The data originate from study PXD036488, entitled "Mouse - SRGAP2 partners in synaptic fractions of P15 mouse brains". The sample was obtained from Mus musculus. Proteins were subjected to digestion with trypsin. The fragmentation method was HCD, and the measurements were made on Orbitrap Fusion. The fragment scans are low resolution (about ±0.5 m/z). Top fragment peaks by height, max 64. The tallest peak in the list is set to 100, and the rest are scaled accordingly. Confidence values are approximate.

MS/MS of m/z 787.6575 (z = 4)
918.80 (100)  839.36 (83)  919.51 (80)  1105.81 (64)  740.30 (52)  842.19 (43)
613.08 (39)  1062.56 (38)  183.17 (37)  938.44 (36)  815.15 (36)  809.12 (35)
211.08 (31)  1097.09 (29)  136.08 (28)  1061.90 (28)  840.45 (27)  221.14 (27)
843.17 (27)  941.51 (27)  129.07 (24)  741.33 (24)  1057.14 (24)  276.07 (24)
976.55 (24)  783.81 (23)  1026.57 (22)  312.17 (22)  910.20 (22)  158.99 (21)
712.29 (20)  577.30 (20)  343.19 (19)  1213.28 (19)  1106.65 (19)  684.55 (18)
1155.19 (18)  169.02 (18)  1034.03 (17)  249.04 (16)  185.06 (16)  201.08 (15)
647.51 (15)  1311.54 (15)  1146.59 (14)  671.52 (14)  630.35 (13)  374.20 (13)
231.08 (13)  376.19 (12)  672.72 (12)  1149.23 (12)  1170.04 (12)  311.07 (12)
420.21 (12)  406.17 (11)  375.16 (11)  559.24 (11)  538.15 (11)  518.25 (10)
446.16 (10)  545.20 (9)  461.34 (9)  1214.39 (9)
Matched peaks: 446.16 y4, 559.24 y5, 630.35 y6, 918.80 y18^2+, 613.08 y18^3+, 976.55 y19^2+, 1061.90 y21^2+, 1105.81 y22^2+, 1155.19 y23^2+, 577.30 b5, 740.30 b6, 839.36 b7, 420.21 b7^2+, 938.44 b8, 1311.54 b12, 712.29 a6, 129.07 y1-H2O or b2^2+, 136.08 immonium Y, 741.33 b6 13C, 840.45 b7 13C
Likeliest peptide: VRASYYVVSGNDPANGEPSRAVLDALLEGK - 0.90
Modifications: none | Formula: C137H219N39O46 | Error: +0.4 ppm | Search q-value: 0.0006 | Neutral mass: 3146.601 Da | Order not shown by the fragments: V1-Y5, G10-N11, P13-D24, L27-K30